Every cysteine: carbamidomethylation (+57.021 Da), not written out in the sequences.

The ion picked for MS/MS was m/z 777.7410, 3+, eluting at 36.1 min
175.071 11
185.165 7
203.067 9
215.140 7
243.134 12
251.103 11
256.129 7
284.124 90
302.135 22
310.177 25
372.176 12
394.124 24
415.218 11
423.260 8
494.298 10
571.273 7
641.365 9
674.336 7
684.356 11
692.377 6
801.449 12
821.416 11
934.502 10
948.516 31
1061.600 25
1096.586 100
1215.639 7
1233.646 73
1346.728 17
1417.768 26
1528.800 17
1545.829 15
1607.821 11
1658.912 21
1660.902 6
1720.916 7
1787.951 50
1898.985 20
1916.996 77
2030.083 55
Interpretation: DSVLEELQALHPNMLFALYK
Probability correct: 0.99
Theoretical neutral mass: 2330.1981 Da | Precursor mass error: +1.3 ppm | Explained intensity: 79% | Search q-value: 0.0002 | Protein: Restriction endonuclease (B0X41_02130, A0AB36KDR6) | Residues: 219-238 | Residues whose order the peaks leave open: D1-S2, P12-L15, Y19-K20
Ion assignments:
1096.59,y9
284.12,b3-H2O
1917.00,y16
1233.65,y10
2030.08,y17
1787.95,y15
1417.77,y12
310.18,y2
302.14,b3
1658.91,y14
1898.99,y16-H2O
1528.80,y13-NH3
1346.73,y11
1545.83,y13
372.18,int LEE
243.13,int LE
415.22,b4
175.07,a2
494.30,y4
203.07,b2
641.37,y5
423.26,y3
674.34,int PNMLFA
215.14,int LE-CO
Probably mixed in: DYDVLFEEAIALR (2+), giving b3 394.12, y7 801.45, y8 948.52, y9 1061.60

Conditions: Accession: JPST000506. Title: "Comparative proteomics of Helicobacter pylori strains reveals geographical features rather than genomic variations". The study profiles the whole proteomes of 7 Helicobacter pylori strains by LC-MS/MS. It searches the data against a non-redundant tryptic peptide database built from 52 sequenced H. pylori genomes, so that strains without a sequenced genome can also be analysed. Strains are clustered by proteome profile and compared with genome-based clustering, and phosphorylation sites are identified. Conditions of this sample: organism: Helicobacter pylori. enzyme=trypsin.